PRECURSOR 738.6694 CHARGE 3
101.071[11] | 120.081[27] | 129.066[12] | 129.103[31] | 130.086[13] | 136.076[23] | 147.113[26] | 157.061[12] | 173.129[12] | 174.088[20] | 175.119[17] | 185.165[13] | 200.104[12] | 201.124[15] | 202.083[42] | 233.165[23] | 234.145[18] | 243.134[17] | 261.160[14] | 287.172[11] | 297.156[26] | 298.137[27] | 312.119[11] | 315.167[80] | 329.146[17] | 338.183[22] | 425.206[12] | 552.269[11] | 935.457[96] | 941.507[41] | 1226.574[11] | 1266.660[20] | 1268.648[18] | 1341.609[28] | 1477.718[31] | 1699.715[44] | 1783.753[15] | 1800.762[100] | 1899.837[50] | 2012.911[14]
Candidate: NSLVTGGEDDRMSVNSGSSSSK
How sure: strong, 90%
Formula: C85H144N28O39S
Calculated mass: 2212.9866 Da
Intensity explained: 57%
Bonds covered: 9 of 21
From protein: Cohesin subunit SA-1 (STAG1, Q8WVM7)
Organism: Homo sapiens
Fragment assignments: 1800.762 is y18, 315.167 is b3, 1899.837 is y19, 1699.715 is y17, 202.083 is b2, 129.103 is y1-H2O, 1341.609 is y13, 298.137 is b3-NH3, 297.156 is b3-H2O, 147.113 is y1, 174.088 is a2, 234.145 is y2, 1783.753 is y18-NH3, 201.124 is int(SL), 2012.911 is y20, 130.086 is y1-NH3, 173.129 is int(SL-CO), 1226.574 is y12, 552.269 is y6, 287.172 is a3

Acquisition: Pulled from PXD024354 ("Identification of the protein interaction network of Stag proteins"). The sample is from Homo sapiens. Sample conditions: strain: HCT116 RAD21-mAID-mClover OsTIR1; material: chromatin-bound protein immunoprecipitate. Proteins were digested with trypsin. Data acquired on Q Exactive. Multiply charged fragments may be listed at their singly charged m/z, since the data were charge-deconvoluted.